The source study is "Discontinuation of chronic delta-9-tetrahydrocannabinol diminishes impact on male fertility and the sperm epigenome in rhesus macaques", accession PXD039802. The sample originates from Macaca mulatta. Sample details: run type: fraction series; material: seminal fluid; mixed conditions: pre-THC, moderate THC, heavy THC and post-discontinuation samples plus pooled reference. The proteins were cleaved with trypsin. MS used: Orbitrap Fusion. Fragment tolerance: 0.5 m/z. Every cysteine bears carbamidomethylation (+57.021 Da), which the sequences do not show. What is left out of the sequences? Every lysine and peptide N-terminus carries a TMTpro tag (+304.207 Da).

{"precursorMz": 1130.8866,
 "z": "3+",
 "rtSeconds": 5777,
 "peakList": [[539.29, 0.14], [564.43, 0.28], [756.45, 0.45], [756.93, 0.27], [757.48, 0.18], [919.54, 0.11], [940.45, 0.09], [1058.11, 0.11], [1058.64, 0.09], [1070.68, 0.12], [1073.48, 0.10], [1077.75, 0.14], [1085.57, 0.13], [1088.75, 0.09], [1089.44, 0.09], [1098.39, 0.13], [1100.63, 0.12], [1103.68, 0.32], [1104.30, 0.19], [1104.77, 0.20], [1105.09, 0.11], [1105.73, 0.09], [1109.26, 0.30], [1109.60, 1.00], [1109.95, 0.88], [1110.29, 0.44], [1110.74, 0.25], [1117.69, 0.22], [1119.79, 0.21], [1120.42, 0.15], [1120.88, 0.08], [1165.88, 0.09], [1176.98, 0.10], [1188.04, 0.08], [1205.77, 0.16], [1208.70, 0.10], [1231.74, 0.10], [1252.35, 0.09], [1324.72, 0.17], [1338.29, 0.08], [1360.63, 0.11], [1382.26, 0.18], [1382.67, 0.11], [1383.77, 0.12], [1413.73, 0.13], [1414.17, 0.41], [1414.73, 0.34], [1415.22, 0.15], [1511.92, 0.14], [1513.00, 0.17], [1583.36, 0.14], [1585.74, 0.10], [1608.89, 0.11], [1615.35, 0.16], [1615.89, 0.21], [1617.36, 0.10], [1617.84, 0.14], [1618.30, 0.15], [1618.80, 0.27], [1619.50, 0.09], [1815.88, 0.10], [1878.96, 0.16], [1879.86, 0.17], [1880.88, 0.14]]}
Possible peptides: unassigned
Observed mass: 3389.638 Da